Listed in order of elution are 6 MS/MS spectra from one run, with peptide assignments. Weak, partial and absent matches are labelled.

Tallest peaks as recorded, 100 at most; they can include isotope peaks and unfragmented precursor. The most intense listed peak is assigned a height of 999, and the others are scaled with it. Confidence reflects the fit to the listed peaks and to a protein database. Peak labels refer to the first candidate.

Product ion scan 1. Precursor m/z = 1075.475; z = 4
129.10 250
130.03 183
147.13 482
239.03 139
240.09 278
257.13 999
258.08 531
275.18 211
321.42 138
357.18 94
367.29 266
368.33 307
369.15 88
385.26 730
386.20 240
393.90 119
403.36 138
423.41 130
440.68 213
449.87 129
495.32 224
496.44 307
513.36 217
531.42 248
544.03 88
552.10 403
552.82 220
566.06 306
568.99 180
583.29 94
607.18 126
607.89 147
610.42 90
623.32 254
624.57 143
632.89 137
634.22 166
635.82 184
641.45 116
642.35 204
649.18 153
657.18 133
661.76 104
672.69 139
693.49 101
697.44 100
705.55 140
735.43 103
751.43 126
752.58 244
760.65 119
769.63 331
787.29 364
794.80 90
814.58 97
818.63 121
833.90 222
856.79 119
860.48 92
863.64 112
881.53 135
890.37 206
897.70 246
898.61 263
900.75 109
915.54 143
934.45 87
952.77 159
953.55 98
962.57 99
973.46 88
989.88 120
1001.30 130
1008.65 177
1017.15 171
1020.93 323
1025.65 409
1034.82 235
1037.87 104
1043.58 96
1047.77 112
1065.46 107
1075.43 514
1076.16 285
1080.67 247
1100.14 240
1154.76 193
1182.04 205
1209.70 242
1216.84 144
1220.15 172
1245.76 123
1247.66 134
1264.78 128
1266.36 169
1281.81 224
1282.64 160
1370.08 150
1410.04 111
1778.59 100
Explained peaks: -
Putative peptide: unassigned

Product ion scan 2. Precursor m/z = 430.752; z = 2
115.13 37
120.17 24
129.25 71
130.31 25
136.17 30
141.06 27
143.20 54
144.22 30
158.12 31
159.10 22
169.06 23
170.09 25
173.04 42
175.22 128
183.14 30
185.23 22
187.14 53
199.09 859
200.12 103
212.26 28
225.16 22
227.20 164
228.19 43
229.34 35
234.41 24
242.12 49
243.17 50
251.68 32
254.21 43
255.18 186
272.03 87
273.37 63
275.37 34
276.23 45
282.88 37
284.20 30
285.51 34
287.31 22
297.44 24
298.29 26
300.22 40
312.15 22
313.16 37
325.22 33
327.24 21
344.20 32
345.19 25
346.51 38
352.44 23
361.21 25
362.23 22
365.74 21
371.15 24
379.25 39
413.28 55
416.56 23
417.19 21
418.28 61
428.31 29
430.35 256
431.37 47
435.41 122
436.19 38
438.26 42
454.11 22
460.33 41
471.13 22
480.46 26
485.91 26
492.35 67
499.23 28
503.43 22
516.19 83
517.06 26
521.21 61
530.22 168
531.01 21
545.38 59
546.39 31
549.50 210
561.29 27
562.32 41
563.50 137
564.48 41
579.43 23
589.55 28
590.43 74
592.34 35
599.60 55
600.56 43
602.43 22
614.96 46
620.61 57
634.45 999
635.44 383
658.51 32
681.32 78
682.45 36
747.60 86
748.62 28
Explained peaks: 175.22 [y1 +R], 272.03 [y2 +P], 435.41 [y3 +Y], 563.50 [y4 +Q], 634.45 [y5 +A], 747.60 [y6 +I], 227.20 [b2 +LI], 298.29 [b3 +A], 255.18 [y2-NH3], 199.09 [a2], 136.17 [immonium Y], 564.48 [y4 isotope], 635.44 [y5 isotope], 748.62 [y6 isotope]
Putative peptide: LIAQYPR, 95%

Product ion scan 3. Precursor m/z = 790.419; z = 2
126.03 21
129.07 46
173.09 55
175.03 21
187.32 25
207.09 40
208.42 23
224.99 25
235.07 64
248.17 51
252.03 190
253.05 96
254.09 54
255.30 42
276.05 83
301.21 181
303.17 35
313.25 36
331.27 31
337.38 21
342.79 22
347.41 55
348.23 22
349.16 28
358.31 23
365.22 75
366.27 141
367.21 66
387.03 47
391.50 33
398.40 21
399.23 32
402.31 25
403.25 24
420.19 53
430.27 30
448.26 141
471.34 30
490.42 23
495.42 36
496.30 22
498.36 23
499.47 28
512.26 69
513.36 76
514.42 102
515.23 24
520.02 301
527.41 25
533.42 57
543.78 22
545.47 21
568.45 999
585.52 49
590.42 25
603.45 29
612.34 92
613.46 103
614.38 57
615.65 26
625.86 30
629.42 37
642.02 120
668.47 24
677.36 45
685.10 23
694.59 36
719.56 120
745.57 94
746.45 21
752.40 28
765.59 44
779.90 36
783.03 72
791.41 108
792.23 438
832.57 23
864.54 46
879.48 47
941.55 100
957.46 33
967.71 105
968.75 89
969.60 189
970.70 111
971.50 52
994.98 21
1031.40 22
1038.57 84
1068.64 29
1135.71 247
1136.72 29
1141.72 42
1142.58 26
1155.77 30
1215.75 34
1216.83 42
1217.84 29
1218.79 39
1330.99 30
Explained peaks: -
Putative peptide: no peptide assigned

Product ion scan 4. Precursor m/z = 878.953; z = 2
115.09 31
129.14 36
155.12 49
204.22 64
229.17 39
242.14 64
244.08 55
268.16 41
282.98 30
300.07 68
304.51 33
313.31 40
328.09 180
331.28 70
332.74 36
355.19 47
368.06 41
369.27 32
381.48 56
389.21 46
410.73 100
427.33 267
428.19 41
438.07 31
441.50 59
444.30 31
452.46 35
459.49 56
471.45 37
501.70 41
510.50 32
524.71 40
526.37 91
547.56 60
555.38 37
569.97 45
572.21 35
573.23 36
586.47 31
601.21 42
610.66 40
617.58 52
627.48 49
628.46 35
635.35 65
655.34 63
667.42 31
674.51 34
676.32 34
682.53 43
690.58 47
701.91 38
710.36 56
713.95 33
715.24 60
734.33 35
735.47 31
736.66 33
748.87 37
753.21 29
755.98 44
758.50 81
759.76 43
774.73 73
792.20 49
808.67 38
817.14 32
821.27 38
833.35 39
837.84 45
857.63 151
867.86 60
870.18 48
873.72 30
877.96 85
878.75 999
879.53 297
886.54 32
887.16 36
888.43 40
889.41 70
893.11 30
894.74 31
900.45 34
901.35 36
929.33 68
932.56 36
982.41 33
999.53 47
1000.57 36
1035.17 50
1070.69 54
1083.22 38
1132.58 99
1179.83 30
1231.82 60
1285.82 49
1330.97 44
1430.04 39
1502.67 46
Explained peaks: -
Putative peptide: no confident match

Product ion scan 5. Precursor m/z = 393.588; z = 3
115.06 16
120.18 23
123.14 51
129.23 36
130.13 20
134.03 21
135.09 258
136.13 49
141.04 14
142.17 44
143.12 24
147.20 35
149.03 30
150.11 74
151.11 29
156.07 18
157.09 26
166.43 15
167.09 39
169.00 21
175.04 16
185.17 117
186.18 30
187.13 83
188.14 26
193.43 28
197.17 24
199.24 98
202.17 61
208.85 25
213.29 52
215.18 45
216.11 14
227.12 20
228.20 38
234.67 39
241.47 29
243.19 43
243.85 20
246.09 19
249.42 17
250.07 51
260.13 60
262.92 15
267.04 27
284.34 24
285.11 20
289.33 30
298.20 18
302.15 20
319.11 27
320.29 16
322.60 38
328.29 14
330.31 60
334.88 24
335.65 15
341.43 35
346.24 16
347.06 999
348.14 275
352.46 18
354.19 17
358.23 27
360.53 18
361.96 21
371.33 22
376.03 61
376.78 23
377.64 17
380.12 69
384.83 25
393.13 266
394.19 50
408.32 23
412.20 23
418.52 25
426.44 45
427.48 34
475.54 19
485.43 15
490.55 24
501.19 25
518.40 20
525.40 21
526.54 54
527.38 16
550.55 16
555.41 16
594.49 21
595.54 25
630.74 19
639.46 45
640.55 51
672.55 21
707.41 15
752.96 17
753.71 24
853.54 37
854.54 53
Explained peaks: -
Putative peptide: none found

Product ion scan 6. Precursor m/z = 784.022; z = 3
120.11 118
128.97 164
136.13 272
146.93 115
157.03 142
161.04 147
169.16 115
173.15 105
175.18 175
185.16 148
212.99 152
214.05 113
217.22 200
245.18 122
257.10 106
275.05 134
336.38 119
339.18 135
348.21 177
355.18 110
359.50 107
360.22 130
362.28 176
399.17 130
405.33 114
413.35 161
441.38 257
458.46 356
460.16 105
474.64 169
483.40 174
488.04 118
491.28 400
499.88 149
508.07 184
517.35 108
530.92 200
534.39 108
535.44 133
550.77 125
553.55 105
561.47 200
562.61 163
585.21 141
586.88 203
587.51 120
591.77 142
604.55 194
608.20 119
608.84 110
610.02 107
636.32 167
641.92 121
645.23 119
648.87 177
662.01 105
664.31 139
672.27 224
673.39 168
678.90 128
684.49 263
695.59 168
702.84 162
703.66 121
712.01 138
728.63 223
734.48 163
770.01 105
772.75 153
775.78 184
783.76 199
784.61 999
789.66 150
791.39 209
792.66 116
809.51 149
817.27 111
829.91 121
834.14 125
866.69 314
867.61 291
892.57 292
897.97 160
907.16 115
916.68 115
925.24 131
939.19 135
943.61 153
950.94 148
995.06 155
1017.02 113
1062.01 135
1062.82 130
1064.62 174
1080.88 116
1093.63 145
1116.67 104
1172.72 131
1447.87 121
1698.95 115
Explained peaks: -
Putative peptide: unknown

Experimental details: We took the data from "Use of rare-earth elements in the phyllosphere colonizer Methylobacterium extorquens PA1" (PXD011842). The sample was obtained from Methylorubrum extorquens PA1. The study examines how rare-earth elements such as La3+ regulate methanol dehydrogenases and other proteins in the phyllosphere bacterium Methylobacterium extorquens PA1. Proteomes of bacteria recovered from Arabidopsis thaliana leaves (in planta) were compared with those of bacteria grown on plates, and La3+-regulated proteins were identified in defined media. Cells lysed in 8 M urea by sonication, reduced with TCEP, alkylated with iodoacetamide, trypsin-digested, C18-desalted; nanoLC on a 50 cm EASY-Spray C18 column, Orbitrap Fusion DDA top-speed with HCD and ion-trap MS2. Conditions of this sample: strain: PA1; material: bacterial cells. Enzymatic digestion was performed using trypsin. The fragmentation method was HCD, and the measurements were made on Orbitrap Fusion. Low-resolution MS/MS; allow 0.5 m/z on fragment masses.